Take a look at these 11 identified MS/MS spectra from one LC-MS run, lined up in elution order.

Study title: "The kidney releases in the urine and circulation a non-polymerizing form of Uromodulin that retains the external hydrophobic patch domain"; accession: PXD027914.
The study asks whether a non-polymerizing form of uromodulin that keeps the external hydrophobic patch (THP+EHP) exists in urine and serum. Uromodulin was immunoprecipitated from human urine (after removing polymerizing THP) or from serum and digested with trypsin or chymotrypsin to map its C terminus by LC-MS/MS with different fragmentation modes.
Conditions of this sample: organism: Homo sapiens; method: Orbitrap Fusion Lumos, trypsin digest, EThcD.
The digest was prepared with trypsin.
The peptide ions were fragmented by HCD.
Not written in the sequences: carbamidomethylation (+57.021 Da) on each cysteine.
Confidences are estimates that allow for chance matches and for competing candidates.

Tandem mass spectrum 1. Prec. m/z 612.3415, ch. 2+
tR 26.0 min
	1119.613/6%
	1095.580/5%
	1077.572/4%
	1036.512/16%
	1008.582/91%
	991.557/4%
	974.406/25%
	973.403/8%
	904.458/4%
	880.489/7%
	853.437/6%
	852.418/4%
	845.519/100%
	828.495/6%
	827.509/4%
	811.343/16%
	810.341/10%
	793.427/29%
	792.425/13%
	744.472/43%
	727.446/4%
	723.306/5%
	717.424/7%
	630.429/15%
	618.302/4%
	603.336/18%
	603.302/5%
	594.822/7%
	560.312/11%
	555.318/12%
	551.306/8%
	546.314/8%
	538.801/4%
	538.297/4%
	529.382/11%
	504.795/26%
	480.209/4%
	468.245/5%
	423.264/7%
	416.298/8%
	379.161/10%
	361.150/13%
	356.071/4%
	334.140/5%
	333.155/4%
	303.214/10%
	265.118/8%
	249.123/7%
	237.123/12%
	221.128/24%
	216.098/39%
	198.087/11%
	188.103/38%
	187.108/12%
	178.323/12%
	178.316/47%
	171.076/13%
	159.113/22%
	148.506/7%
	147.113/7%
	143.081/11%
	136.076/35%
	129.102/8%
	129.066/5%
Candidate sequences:
1. NTYTNTLLRK, probability 99%
Mods: none; Chemical formula: C53H90N16O17; Error: +1.2 ppm; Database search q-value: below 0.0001
Fragment ions: y1-H2O+ 129.102; imm(Y) 136.076; y1+ 147.113; a2+ 188.103; b2-H2O+ 198.087; b2+ 216.098; internal TY-CO 237.123; internal TY 265.118; y2+ 303.214; b3-H2O+ 361.150; b3+ 379.161; y3+ 416.298; y7++ 423.264; b4+ 480.209; y8++ 504.795; y4+ 529.382; y9-H2O++ 546.314; y9++ 555.318; parent-H2O++ 603.336; y5+ 630.429; y6-NH3+ 727.446; y6+ 744.472; y7-H2O+ 827.509; y7-NH3+ 828.495; y7+ 845.519; y8-NH3+ 991.557; y8+ 1008.582; b9+ 1077.572

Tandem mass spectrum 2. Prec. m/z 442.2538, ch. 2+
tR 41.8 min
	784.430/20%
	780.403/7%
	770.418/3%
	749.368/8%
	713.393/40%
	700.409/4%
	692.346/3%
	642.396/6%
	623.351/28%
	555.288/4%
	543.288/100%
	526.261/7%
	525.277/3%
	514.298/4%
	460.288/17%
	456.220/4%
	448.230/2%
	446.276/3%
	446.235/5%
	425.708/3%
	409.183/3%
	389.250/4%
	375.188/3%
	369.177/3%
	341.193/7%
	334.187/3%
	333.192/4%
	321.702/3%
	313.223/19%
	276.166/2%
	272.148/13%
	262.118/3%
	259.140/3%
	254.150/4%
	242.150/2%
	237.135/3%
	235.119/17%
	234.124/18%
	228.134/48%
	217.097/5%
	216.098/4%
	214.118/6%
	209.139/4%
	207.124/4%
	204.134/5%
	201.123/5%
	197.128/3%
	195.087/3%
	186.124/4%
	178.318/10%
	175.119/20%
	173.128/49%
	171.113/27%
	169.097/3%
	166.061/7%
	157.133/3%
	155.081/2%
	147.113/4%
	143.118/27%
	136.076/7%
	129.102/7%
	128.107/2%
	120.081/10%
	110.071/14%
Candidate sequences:
1. VAGLPGVDR, probability 99%
Mods: none; Chemical formula: C38H66N12O12; Error: +0.8 ppm; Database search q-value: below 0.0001
Fragment ions: a2+ 143.118; internal PG 155.081; b2+ 171.113; y1+ 175.119; b3+ 228.134; internal AGL 242.150; internal PGV 254.150; y5++ 272.148; internal PGVD 369.177; y4+ 446.235; y5-H2O+ 525.277; y5-NH3+ 526.261; y5+ 543.288; y7+ 713.393; y8+ 784.430
Probably co-isolated: SLPHVNVGTIGHVDHGK [z=4] - y1+ 147.113; b2+ 201.123; y2+ 204.134; y3+ 341.193; y4+ 456.220; y5+ 555.288; y6+ 692.346; y7+ 749.368

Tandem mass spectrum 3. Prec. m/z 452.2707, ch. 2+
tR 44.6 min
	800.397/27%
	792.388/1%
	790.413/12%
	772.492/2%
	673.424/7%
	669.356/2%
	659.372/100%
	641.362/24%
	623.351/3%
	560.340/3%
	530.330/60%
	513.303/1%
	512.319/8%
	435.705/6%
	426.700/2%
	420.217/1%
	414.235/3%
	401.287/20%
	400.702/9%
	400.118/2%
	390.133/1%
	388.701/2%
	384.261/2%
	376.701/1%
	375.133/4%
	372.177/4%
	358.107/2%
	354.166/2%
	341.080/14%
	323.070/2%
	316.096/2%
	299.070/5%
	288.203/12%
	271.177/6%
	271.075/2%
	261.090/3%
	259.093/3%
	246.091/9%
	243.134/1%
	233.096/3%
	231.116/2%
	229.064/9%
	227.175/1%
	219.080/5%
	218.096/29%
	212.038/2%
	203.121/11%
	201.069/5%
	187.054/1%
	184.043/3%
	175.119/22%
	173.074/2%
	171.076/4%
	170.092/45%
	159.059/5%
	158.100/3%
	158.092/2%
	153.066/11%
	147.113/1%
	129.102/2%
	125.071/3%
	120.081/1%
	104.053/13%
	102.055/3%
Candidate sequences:
1. MVLTQAIK, probability 85%
Mods: none; Chemical formula: C40H74N10O11S; Error: +1.0 ppm; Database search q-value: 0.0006
Fragment ions: imm(M) 104.053; y1-H2O+ 129.102; y1+ 147.113; a2+ 203.121; b2+ 231.116; y5+ 560.340; y6+ 673.424; y7+ 772.492

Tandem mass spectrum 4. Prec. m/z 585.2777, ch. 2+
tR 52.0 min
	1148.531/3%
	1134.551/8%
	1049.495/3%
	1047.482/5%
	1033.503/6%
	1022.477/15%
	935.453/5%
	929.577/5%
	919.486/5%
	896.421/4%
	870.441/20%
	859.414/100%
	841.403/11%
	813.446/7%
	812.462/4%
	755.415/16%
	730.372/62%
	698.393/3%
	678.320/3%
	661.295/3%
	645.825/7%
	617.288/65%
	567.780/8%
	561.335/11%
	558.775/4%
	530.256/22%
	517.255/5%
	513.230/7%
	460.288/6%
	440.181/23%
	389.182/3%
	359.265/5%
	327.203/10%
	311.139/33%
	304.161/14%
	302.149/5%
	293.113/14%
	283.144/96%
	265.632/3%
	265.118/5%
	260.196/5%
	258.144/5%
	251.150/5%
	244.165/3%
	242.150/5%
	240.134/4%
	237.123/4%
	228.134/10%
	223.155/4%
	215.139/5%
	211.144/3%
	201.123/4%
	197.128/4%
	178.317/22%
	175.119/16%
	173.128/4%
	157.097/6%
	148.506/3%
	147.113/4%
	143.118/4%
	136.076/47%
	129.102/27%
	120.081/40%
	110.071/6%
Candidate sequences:
1. FYEISPEER, probability 99%
Mods: none; Chemical formula: C53H76N12O18; Error: +0.7 ppm; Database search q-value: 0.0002
Fragment ions: imm(F) 120.081; imm(Y) 136.076; internal IS-CO 173.128; y1+ 175.119; internal IS 201.123; internal YE-CO 265.118; y4++ 265.632; a2+ 283.144; internal YE 293.113; y2+ 304.161; b2+ 311.139; b3+ 440.181; y4-NH3+ 513.230; y4+ 530.256; y5+ 617.288; y6+ 730.372; y7-H2O+ 841.403; y7+ 859.414; y8+ 1022.477

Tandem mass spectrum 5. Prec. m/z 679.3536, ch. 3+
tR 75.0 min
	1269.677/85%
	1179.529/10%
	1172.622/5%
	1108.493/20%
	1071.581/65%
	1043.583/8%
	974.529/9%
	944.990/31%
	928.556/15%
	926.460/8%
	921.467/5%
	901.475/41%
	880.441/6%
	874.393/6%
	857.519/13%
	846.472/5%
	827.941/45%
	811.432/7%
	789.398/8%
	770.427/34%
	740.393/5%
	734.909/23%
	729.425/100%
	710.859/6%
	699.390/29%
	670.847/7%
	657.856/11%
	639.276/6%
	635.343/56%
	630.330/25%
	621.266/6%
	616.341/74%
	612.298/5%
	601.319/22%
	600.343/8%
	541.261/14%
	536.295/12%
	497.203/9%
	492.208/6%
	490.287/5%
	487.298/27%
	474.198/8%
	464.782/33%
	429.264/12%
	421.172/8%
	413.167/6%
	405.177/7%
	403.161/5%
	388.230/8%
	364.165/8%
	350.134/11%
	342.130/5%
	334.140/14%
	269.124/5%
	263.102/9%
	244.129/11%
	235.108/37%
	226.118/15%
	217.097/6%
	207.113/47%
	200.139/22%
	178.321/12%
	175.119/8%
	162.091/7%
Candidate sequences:
1. FSFDAAKPEDAKIEVNVR, probability 99%
Mods: none; Chemical formula: C91H142N24O29; Error: +0.7 ppm; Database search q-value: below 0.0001
Fragment ions: y1+ 175.119; internal AK 200.139; a2+ 207.113; b2-H2O+ 217.097; b2+ 235.108; internal FD 263.102; internal FDA 334.140; internal PED 342.130; internal SFD 350.134; b3-H2O+ 364.165; y3+ 388.230; internal FDAA 405.177; internal PEDA 413.167; internal SFDA 421.172; y7++ 429.264; y8++ 464.782; y4+ 487.298; b4+ 497.203; internal PEDAK 541.261; y16+++ 601.319; y5+ 616.341; b6-H2O+ 621.266; y17+++ 630.330; y11++ 635.343; b6+ 639.276; y12++ 699.390; b13++ 710.859; y6+ 729.425; y13++ 734.909; y14++ 770.427; y15++ 827.941; y7+ 857.519; y16++ 901.475; y8+ 928.556; y17++ 944.990; y9+ 1043.583; b10+ 1108.493; y10+ 1172.622; b11+ 1179.529; y11+ 1269.677

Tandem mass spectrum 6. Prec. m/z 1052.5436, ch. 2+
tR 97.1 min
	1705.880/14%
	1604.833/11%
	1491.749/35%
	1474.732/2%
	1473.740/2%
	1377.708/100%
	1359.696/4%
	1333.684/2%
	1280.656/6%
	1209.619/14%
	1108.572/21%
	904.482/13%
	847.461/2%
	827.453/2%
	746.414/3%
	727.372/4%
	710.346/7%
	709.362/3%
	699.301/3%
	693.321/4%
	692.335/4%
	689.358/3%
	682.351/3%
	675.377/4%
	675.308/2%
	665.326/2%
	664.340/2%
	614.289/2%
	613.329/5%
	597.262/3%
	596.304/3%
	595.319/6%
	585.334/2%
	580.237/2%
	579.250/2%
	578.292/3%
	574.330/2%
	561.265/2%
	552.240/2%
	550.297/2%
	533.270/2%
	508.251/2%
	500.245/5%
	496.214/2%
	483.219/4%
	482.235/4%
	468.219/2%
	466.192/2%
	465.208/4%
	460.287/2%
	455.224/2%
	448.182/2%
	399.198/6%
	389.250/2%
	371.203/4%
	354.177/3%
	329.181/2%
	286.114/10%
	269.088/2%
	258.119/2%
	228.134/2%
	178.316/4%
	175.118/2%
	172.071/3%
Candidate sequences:
1. GNNITLNPATGFGTATNATLR, probability 99%
Mods: none; Chemical formula: C89H146N28O31; Error: +0.8 ppm; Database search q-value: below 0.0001
Fragment ions: b2+ 172.071; y1+ 175.118; internal NI 228.134; a3+ 258.119; b3-NH3+ 269.088; b3+ 286.114; internal NIT 329.181; a4+ 371.203; y3+ 389.250; b4+ 399.198; y4+ 460.287; b5-H2O+ 482.235; b5-NH3+ 483.219; b5+ 500.245; y5+ 574.330; a6+ 585.334; b6-H2O+ 595.319; b6-NH3+ 596.304; b6+ 613.329; y6+ 675.377; y14++ 689.358; b7-H2O+ 709.362; b7-NH3+ 710.346; b7+ 727.372; y7+ 746.414; y8+ 847.461; y9+ 904.482; y11+ 1108.572; y12+ 1209.619; y13+ 1280.656; y14-H2O+ 1359.696; y14+ 1377.708; y15-H2O+ 1473.740; y15-NH3+ 1474.732; y15+ 1491.749; y16+ 1604.833; y17+ 1705.880

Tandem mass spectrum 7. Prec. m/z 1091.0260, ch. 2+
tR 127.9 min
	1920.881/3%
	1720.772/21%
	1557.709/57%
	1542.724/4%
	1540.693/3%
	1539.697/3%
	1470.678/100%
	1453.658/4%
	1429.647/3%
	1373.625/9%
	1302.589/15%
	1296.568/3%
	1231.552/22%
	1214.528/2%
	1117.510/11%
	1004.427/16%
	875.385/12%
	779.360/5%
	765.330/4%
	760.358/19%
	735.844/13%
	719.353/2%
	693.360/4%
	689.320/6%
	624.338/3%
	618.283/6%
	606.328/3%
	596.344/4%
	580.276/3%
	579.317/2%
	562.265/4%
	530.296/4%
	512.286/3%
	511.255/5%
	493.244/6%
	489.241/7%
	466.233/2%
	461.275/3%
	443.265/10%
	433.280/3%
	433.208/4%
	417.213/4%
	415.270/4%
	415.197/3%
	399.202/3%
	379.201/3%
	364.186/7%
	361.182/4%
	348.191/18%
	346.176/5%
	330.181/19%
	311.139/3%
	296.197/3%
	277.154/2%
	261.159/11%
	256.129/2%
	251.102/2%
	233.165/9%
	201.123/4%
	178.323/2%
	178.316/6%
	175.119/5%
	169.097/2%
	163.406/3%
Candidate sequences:
1. FLSLYSPAANLEDAAEQADR, probability 99%
Mods: none; Chemical formula: C95H145N25O34; Error: -0.5 ppm; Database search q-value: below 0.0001
Fragment ions: internal PA 169.097; y1+ 175.119; internal LS 201.123; a2+ 233.165; internal YS 251.102; internal SPA 256.129; b2+ 261.159; internal LY 277.154; b3-H2O+ 330.181; internal SLY-H2O 346.176; b3+ 348.191; y3+ 361.182; internal SLY 364.186; a4+ 433.280; b4-H2O+ 443.265; b4+ 461.275; y4+ 489.241; a5+ 596.344; b5-H2O+ 606.328; y5+ 618.283; b5+ 624.338; y6+ 689.320; b6-H2O+ 693.360; y14++ 735.844; y7+ 760.358; y15++ 779.360; y8+ 875.385; y9+ 1004.427; y10+ 1117.510; y11-NH3+ 1214.528; y11+ 1231.552; y12+ 1302.589; y13+ 1373.625; y14-NH3+ 1453.658; y14+ 1470.678; y15-H2O+ 1539.697; y15-NH3+ 1540.693; y15+ 1557.709; y16+ 1720.772; y18+ 1920.881

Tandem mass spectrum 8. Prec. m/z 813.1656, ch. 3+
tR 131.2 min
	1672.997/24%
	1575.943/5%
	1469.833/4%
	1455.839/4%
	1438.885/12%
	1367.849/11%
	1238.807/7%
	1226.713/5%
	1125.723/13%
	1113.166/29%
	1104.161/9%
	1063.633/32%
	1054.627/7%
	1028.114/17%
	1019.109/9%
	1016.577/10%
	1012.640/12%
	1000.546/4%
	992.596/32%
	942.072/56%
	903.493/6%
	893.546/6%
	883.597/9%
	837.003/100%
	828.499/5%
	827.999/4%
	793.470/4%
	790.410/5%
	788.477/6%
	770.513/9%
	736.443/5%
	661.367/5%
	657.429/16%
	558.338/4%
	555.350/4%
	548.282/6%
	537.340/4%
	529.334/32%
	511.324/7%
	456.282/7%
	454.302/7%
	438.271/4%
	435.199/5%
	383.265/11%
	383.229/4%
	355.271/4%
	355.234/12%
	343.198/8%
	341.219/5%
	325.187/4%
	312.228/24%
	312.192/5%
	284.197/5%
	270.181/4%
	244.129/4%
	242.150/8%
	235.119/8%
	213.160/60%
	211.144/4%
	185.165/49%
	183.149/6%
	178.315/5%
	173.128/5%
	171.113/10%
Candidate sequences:
1. LVVAATPIPHAEILELIKPTLAK, probability 99%
Mods: none; Chemical formula: C115H197N27O30; Error: +1.2 ppm; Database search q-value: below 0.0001
Fragment ions: internal VA 171.113; internal PI-CO 183.149; a2+ 185.165; internal PI 211.144; b2+ 213.160; internal PH 235.119; internal VAA 242.150; internal AAT 244.129; internal VVA 270.181; internal TPI 312.192; b3+ 312.228; internal VVAA 341.219; internal VAAT 343.198; a4+ 355.271; internal ATPI 383.229; b4+ 383.265; internal PHAE 435.199; b5+ 454.302; y5-H2O+ 511.324; y5+ 529.334; b6-H2O+ 537.340; internal PHAEI 548.282; b6+ 555.350; y6+ 657.429; internal PHAEIL 661.367; y7+ 770.513; y14++ 788.477; y15-H2O++ 827.999; y15-H2O++ isotope 828.499; y15++ 837.003; y8+ 883.597; y16++ 893.546; y17++ 942.072; y18++ 992.596; y9+ 1012.640; y19-H2O++ 1019.109; y19++ 1028.114; y20-H2O++ 1054.627; y20++ 1063.633; y21-H2O++ 1104.161; y21++ 1113.166; y10+ 1125.723; y11+ 1238.807; y12+ 1367.849; y13+ 1438.885; y14+ 1575.943; y15+ 1672.997

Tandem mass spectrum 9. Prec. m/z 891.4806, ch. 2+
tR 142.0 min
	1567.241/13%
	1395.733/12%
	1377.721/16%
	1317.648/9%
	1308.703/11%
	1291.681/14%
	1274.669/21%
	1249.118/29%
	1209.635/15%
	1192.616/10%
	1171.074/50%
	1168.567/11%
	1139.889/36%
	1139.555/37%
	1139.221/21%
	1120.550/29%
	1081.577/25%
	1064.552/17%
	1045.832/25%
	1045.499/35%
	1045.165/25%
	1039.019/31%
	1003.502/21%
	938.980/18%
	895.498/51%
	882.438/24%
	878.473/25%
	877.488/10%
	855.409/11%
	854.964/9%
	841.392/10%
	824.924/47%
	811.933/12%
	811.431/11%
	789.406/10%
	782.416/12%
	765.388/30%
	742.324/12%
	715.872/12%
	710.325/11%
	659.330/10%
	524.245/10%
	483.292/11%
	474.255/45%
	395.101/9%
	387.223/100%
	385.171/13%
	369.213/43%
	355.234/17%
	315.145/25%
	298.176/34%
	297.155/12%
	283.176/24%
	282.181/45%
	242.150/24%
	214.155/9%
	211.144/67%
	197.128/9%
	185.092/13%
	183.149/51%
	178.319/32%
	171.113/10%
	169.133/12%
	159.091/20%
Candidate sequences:
1. QLIQQNGLWQVSPLAS, probability 99%
Mods: none; Chemical formula: C80H128N22O24; Error: -0.3 ppm; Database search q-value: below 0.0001
Fragment ions: imm(W) 159.091; a2+ 214.155; b2+ 242.150; internal PLA 282.181; internal SPL 298.176; b3+ 355.234; y4-H2O+ 369.213; y4+ 387.223; y5+ 474.255; b4+ 483.292; b7-NH3+ 765.388; b7+ 782.416; b8-H2O+ 877.488; b8-NH3+ 878.473; b8+ 895.498; b9-NH3+ 1064.552; b9+ 1081.577; b10-NH3+ 1192.616; b10+ 1209.635; b11-NH3+ 1291.681; b11+ 1308.703; b12-H2O+ 1377.721; b12+ 1395.733

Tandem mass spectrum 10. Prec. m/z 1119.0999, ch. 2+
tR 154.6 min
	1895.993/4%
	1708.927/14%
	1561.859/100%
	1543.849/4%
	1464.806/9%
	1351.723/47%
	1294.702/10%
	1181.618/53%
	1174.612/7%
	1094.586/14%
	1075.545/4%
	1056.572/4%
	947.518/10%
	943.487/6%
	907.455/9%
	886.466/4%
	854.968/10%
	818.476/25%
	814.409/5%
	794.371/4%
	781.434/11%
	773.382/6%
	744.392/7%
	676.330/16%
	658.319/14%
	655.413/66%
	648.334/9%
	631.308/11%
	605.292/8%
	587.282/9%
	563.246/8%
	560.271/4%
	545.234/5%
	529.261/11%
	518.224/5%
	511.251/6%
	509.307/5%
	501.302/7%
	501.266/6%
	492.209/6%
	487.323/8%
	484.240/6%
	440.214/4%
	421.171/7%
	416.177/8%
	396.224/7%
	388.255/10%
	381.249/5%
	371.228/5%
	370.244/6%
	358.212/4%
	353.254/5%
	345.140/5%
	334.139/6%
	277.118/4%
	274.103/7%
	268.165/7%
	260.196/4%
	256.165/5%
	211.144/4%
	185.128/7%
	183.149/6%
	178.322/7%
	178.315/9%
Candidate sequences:
1. LAASGEFPIGISFEYPAVQLK, probability 99%
Mods: none; Chemical formula: C106H161N23O30; Error: +3.3 ppm; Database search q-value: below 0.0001
Fragment ions: internal PI-CO 183.149; b2+ 185.128; internal PI 211.144; b3+ 256.165; y2+ 260.196; internal PIG 268.165; internal SGE 274.103; internal EF 277.118; internal GEF 334.139; internal ASGE 345.140; internal FPI 358.212; y3-H2O+ 370.244; y3-NH3+ 371.228; internal PIGI 381.249; y3+ 388.255; internal PAVQ 396.224; internal SGEF 421.171; y4+ 487.323; a6+ 501.266; internal PAVQL 509.307; b6-H2O+ 511.251; b6+ 529.261; a7+ 648.334; y6+ 655.413; b7-H2O+ 658.319; b7+ 676.330; b8+ 773.382; y14++ 781.434; y7+ 818.476; y15++ 854.968; b9+ 886.466; b10+ 943.487; y8+ 947.518; b11+ 1056.572; y9+ 1094.586; y10+ 1181.618; y11+ 1294.702; y12+ 1351.723; y13+ 1464.806; y14-H2O+ 1543.849; y14+ 1561.859; y15+ 1708.927

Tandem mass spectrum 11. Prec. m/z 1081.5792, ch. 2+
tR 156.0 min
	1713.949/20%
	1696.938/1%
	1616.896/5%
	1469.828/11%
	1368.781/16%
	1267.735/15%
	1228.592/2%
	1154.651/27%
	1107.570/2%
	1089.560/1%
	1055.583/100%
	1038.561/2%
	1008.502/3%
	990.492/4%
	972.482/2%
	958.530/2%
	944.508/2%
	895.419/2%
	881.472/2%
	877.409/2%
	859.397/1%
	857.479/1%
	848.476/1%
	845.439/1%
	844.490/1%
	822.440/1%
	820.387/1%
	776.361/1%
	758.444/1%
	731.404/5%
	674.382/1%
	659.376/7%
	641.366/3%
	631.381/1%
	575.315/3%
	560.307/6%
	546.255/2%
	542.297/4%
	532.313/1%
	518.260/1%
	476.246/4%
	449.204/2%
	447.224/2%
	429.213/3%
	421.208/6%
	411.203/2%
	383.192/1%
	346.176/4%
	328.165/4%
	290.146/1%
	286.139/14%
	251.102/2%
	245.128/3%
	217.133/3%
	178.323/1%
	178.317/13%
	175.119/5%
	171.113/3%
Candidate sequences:
1. VADYPFTTLVPNLGVVSVDR, probability 99%
Mods: none; Chemical formula: C99H156N24O30; Error: +0.9 ppm; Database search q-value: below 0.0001
Fragment ions: b2+ 171.113; y1+ 175.119; internal PF-CO 217.133; internal PF 245.128; b3+ 286.139; y2+ 290.146; internal PFT-H2O 328.165; internal PFT 346.176; a4+ 421.208; internal PFTT 447.224; b4+ 449.204; y4+ 476.246; a5+ 518.260; b5+ 546.255; internal PFTTL 560.307; y5+ 575.315; internal PFTTLV 659.376; y6+ 674.382; y7+ 731.404; b7-H2O+ 776.361; y8+ 844.490; y16-H2O++ 848.476; y16++ 857.479; b8-H2O+ 877.409; b8+ 895.419; y9+ 958.530; b9-H2O+ 990.492; b9+ 1008.502; y10-NH3+ 1038.561; y10+ 1055.583; b10-H2O+ 1089.560; b10+ 1107.570; y11+ 1154.651; y12+ 1267.735; y13+ 1368.781; y14+ 1469.828; y15+ 1616.896; y16-NH3+ 1696.938; y16+ 1713.949